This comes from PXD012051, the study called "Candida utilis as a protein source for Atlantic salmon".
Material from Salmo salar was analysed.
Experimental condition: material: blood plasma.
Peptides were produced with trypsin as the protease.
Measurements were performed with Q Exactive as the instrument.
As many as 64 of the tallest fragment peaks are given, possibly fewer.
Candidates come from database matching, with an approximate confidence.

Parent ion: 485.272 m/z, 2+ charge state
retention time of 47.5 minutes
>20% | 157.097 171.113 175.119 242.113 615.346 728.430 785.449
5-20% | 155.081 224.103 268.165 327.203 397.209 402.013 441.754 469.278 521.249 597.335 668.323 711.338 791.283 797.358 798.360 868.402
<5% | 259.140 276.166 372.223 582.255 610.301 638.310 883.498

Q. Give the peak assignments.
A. y1 +R 175.119 | y2 +T 276.166 | y5 +EPL 615.346 | y6 +L 728.430 | y7 +G 785.449 | y8^2 +P 441.754 | b3 +SPG 242.113 | y2-NH3 259.140 | y3-NH3 372.223 | y4-NH3 469.278 | y5-H2O 597.335 | b3-H2O 224.103 | a2 157.097 | int(PG) 155.081 | int(GL) 171.113 | int(PGL) 268.165 | int(PGLE) 397.209

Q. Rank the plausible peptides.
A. SPGLEPLTR (99%)

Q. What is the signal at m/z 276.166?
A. For m/z 276.166, the assignment is y2: the last 2 residues (TR), charge 1+.

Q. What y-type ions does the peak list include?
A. y1, y2, y5, y6, y7 and y8.

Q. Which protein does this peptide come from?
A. Complement C3 (LOC106595495, A0A1S3QRL5), residues 156 to 164 (shared; other genes: 2).

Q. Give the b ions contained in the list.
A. b3.